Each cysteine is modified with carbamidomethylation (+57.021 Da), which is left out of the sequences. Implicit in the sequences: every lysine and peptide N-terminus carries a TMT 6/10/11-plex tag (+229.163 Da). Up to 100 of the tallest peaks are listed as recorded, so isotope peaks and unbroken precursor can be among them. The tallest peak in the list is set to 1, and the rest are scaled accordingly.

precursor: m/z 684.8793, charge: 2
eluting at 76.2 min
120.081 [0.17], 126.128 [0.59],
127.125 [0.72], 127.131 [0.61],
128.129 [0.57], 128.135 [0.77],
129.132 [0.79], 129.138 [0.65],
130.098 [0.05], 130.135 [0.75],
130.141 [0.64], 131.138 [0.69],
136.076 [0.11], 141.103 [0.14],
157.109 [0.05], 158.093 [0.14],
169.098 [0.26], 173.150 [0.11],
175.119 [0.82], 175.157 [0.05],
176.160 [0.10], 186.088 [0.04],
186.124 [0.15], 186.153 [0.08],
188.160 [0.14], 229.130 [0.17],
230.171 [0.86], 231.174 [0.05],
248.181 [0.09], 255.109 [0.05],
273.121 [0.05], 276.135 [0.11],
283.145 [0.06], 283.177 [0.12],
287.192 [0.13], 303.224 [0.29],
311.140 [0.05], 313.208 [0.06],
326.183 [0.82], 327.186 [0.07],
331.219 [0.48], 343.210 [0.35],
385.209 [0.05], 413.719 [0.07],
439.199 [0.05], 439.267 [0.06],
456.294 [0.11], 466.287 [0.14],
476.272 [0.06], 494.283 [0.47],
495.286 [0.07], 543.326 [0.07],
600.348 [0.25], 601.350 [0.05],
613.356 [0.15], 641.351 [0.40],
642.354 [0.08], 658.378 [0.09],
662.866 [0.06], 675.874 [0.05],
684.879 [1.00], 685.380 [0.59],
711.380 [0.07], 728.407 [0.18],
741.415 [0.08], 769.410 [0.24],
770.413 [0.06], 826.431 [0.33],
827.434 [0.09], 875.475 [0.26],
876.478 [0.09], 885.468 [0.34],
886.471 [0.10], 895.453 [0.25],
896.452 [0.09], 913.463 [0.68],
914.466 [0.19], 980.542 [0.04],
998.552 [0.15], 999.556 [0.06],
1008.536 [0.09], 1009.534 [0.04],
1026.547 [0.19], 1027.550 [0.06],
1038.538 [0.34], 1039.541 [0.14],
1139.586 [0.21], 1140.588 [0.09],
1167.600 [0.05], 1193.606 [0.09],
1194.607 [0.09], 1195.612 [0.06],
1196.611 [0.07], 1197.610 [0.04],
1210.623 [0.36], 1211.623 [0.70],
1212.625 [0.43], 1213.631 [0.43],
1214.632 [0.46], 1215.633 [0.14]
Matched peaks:
175.119: y1 +R
343.210: y3 +PA
456.294: y4 +L
543.326: y5 +S
600.348: y6 +G
728.407: y7 +Q
875.475: y8 +F
1038.538: y9 +Y
331.219: b1 +T
494.283: b2 +Y
641.351: b3 +F
769.410: b4 +Q
826.431: b5 +G
913.463: b6 +S
1026.547: b7 +L
157.109: y1-H2O
158.093: y1-NH3
229.130: y2-NH3
326.183: y3-NH3
439.267: y4-NH3
711.380: y7-NH3
476.272: b2-H2O
895.453: b6-H2O
1008.536: b7-H2O
303.224: a1
466.287: a2
613.356: a3
741.415: a4
885.468: a6
998.552: a7
675.874: precursor-H2O++
684.879: precursor++
141.103: PA-CO internal
169.098: PA internal
186.088: QG internal
255.109: QGS-H2O internal
273.121: QGS internal
276.135: FQ internal
283.145: YF-CO internal
311.140: YF internal
439.199: YFQ internal
120.081: imm F
136.076: imm Y
230.171: tag ion
126.128: reporter
127.125: reporter
127.131: reporter
128.129: reporter
128.135: reporter
129.132: reporter
129.138: reporter
130.135: reporter
130.141: reporter
131.138: reporter
231.174: tag ion 13C
327.186: y3-NH3 13C
495.286: b2 13C
601.350: y6 13C
642.354: b3 13C
685.380: precursor++ 13C
770.413: b4 13C
827.434: b5 13C
876.478: y8 13C
886.471: a6 13C
896.452: b6-H2O 13C
914.466: b6 13C
999.556: a7 13C
1009.534: b7-H2O 13C
1027.550: b7 13C
1039.541: y9 13C
Peptide: TYFQGSLPAR (0.99)
PTMs: only the fixed ones | Elemental formula: C60[13C]4H98N15[15N]O17 | Theoretical neutral mass: 1367.7400 Da | Mass error: +2.9 ppm | Intensity explained: 81% | Backbone bonds with an ion: 8 of 9 | Source protein: 2-iminobutanoate/2-iminopropanoate deaminase (Rida, P52760) | Residues: 98-107 | Species: Mus musculus | Measured neutral mass: 1367.744 Da | Order not fixed by the main ion series: P8-A9

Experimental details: The biological source of the sample is Mus musculus. Sample conditions: material: spinal cord, Triton X-100 insoluble fraction; extract: 0.5% Triton X-100 insoluble fraction. Proteolysis: trypsin. Spectrometer: Orbitrap Fusion Lumos.